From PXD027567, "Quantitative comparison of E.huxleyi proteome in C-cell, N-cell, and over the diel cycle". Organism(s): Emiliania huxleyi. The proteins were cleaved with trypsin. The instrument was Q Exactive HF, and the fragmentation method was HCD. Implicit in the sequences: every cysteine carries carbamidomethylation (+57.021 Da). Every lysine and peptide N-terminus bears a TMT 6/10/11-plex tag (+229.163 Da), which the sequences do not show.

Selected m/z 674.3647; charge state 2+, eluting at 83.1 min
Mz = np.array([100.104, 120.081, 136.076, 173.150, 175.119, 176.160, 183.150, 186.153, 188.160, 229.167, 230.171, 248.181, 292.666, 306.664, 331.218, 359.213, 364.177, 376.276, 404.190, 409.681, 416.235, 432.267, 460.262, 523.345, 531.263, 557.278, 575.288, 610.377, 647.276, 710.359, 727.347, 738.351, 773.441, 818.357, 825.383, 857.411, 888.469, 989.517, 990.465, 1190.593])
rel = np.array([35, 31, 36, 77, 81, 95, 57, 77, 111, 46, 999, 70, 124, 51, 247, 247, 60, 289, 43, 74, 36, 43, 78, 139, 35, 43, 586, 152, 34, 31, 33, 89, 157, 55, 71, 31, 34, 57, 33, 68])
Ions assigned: 376.276 y1 +K; 523.345 y2 +F; 610.377 y3 +S; 773.441 y4 +Y; 888.469 y5 +D; 989.517 y6 +T; 359.213 b1 +E; 460.262 b2 +T; 575.288 b3 +D; 738.351 b4 +Y; 825.383 b5 +S; 557.278 b3-H2O; 331.218 a1; 432.267 a2; 710.359 a4; 120.081 imm. F; 136.076 imm. Y; 230.171 cleaved tag
Candidate sequences:
  ETDYSFK - 99%
Formula: C56[13C]8H96N10[15N]2O19
Theoretical neutral mass: 1346.7124 Da
Precursor error: +1.8 ppm
Bonds covered: 6 of 6
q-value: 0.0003
Precursor neutral mass: 1346.715 Da